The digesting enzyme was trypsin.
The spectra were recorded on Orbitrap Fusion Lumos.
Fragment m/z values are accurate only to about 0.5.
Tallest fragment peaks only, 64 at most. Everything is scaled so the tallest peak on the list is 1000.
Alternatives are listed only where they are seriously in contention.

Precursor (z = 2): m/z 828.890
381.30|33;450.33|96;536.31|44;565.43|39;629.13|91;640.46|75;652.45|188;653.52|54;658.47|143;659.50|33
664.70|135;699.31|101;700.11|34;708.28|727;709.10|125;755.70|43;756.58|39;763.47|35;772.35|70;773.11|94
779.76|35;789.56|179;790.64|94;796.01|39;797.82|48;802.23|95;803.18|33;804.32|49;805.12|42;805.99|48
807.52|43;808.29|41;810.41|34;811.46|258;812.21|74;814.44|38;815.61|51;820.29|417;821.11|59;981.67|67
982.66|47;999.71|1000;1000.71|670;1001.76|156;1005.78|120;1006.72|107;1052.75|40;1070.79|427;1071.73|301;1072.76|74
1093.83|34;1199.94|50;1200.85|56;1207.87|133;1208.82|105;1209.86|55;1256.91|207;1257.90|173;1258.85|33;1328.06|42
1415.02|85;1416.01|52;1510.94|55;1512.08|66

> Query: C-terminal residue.
Lysine [K].

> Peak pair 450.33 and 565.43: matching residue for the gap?
The peaks are 115.10 apart, matching aspartate (D) with residue mass 115.03.

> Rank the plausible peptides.
1. LESAGEAPLHSDSTDK | 99%

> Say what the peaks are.
450.33 [y4] | 565.43 [y5] | 629.13 [y12^2] | 640.46 [b7-H2O] | 652.45 [y6] | 653.52 [y6 13C] | 658.47 [b7] | 659.50 [b7 13C] | 664.70 [y13^2] | 708.28 [y14^2] | 755.70 [b8] | 789.56 [y7] | 790.64 [y7 13C] | 820.29 [parent-H2O^2] | 981.67 [y9-H2O] | 999.71 [y9] | 1000.71 [y9 13C] | 1005.78 [b10] | 1052.75 [y10-H2O] | 1070.79 [y10] | 1071.73 [y10 13C] | 1199.94 [y11] | 1207.87 [b12] | 1208.82 [b12 13C] | 1256.91 [y12] | 1257.90 [y12 13C] | 1415.02 [y14] | 1416.01 [y14 13C] | 1510.94 [b15]

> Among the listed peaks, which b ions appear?
b7, b8, b10, b12 and b15.

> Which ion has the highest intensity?
Peak at m/z 999.71, assigned y9: the last 9 residues (PLHSDSTDK), charge 1+.

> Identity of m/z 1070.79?
Assignment for m/z 1070.79: y10, i.e. the last 10 residues (APLHSDSTDK), charge 1+.